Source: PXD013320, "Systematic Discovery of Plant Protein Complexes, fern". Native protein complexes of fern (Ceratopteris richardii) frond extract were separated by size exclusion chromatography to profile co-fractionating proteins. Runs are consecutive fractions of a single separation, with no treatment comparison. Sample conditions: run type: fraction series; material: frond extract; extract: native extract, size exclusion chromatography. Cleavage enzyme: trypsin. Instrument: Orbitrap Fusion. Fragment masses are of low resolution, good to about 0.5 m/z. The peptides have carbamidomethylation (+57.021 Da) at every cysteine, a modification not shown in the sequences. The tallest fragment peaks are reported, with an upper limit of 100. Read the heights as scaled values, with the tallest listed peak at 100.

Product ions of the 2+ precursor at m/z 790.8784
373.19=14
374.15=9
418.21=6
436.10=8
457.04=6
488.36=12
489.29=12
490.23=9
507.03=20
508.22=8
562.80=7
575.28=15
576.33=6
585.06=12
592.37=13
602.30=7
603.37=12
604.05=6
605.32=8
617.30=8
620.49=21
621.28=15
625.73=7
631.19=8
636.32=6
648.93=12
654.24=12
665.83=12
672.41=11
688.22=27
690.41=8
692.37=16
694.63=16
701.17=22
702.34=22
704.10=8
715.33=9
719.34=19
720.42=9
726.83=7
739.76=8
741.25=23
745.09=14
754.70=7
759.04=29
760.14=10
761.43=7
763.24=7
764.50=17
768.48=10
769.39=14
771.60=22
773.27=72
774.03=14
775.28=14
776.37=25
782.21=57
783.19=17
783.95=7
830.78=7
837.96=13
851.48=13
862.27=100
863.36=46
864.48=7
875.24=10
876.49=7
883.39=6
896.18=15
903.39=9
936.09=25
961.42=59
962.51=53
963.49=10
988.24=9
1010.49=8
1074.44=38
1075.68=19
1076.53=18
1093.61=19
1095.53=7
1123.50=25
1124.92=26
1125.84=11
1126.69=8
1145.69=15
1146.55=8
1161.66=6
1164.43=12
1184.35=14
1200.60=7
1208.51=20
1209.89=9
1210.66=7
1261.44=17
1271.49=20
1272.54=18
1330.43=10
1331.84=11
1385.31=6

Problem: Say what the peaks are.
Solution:
y3+: 373.19
y4+: 488.36
y5+: 617.30
y6+: 688.22
y7+: 775.28
y8+: 862.27
y9+: 961.42
y10+: 1074.44
y11+: 1145.69
y13+: 1330.43
y13++: 665.83
b4+: 436.10
b5+: 507.03
b7+: 719.34
b11+: 1093.61
b12+: 1208.51
b4-H2O+: 418.21
b5-H2O+: 489.29
b6-H2O+: 602.30
b6-NH3+: 603.37
b7-NH3+: 702.34
b9-NH3+: 876.49
a6+: 592.37
p-H2O++: 782.21
b5+ 13C: 508.22
b7+ 13C: 720.42
y8+ 13C: 863.36
y11+ 13C: 1146.55

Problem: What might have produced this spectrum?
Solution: SYANALVSSAEDPEK (prob. 99%)

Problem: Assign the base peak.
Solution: Ion y8+ is the peak at m/z 862.27: the last 8 residues (SSAEDPEK), charge 1+.

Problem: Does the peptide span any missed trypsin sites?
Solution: Zero missed sites.